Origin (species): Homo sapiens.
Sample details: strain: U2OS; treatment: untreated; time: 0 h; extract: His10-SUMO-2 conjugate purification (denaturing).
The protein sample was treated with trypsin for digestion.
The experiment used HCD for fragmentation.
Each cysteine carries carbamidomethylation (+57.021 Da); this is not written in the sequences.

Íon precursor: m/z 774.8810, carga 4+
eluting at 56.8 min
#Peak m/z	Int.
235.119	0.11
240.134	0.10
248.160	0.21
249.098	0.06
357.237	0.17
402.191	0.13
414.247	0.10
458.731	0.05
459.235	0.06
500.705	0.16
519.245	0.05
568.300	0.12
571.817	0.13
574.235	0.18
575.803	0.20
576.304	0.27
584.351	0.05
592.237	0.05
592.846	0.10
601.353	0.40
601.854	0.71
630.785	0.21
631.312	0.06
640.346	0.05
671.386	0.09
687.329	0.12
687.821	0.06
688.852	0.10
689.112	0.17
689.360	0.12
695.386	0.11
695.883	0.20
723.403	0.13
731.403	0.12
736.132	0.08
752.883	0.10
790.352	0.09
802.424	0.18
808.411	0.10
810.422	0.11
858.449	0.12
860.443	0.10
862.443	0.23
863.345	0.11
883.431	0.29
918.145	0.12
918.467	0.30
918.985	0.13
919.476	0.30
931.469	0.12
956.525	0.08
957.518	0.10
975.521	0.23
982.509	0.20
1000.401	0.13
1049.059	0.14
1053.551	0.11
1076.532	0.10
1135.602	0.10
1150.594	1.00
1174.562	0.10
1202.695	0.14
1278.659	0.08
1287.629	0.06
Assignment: [+43.0058]-DADPHFHHFLLSQTEKPAVCYQAITK (confidence 0.90)
Formula: C139H206N38O41S | Calculated mass: 3095.4923 Da | Error: +0.8 ppm | Intensity explained: 45% | Source protein: Cytokine-like nuclear factor N-PAC (GLYR1, Q49A26) | Organism: Homo sapiens | Observed mass: 3095.495 Da
Annotated peaks:
- PH internal, 235.119
- y2, 248.160
- b8(2+), 500.705
- PHFH internal, 519.245
- b9(2+), 574.235
- y10(2+), 575.803
- y10(2+) 13C, 576.304
- b10(2+), 630.785
- b11(2+), 687.329
- y6, 723.403
- y14-NH3(2+), 810.422
- y15(2+), 862.443
- b7, 863.345
- y7, 883.431
- y23(3+), 918.145
- y16(2+), 918.985
- y17(2+), 975.521
- y8, 982.509
- b8, 1000.401
- y18(2+), 1049.059
- y9, 1053.551
- y10, 1150.594